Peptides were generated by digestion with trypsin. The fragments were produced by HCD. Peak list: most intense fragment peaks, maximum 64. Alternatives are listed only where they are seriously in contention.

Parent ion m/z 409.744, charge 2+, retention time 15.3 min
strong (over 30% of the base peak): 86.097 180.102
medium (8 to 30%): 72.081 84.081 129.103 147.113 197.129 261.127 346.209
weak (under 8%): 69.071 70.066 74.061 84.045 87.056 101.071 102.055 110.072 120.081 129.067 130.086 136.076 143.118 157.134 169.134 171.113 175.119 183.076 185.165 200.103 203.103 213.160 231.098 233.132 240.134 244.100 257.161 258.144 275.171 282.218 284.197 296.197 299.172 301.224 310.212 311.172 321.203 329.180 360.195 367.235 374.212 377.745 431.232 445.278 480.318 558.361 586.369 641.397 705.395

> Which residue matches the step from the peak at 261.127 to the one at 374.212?
With a residue mass of 113.084, leucine or isoleucine (L/I) matches the gap of 113.085.

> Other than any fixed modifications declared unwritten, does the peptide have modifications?
Yes. Modification(s): oxidation on M2.

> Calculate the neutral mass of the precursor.
817.473 Da = 2 × (m/z − 1.00728).

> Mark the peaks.
147.11 is y1, 275.17 is y2, 346.21 is y3, 445.28 is y4, 558.36 is y5, 705.40 is y6, 261.13 is b2, 374.21 is b3, 129.10 is y1-18, 130.09 is y1-17, 257.16 is y2-18, 258.14 is y2-17, 329.18 is y3-17, 641.40 is y6-64, 197.13 is b2-64, 310.21 is b3-64, 480.32 is b5-64, 233.13 is a2, 377.75 is p-64(2+), 143.12 is int VA-28, 171.11 is int VA, 185.17 is int LV-28, 200.10 is int AQ, 213.16 is int LV, 284.20 is int LVA, 299.17 is int VAQ, 360.20 is int M(+15.99)LV, 431.23 is int M(+15.99)LVA, 72.08 is immonium V, 84.05 is immonium Q-17, 84.08 is immonium K-17, 86.10 is immonium L/I, 101.07 is immonium Q

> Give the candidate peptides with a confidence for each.
IM(+15.99)LVAQK
Reliability: 0.99

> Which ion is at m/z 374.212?
The peak at m/z 374.212 belongs to b3, i.e. the first 3 residues (IML), charge 1+.